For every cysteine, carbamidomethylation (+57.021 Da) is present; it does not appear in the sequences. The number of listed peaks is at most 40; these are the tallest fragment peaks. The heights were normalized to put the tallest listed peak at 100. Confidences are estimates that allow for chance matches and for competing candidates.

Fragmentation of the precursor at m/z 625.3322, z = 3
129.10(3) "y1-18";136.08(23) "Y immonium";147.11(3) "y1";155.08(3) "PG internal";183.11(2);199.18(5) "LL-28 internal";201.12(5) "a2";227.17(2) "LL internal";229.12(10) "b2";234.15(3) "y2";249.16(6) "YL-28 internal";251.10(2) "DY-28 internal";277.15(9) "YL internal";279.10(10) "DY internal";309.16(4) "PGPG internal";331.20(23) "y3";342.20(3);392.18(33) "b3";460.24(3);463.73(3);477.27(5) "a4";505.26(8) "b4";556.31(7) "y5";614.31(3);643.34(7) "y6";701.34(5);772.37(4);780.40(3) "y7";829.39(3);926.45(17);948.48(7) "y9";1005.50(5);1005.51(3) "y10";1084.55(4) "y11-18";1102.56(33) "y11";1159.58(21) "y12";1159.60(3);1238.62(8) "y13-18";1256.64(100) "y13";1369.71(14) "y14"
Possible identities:
- IDYLLPGPGPAHSPQPSK (prob. 99%)
Calculated monoisotopic mass: 1872.9734 Da
Error: +0.7 ppm
Bond coverage: 14 of 17
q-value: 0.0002
Order taken from the database: I1-D2, P10-A11, P14-Q15

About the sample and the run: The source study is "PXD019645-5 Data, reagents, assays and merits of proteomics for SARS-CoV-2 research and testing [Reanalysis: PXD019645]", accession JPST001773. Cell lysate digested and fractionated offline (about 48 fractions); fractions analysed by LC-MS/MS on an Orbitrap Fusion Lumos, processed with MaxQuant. Proteins were proteolysed with trypsin. The data come from Orbitrap Fusion Lumos.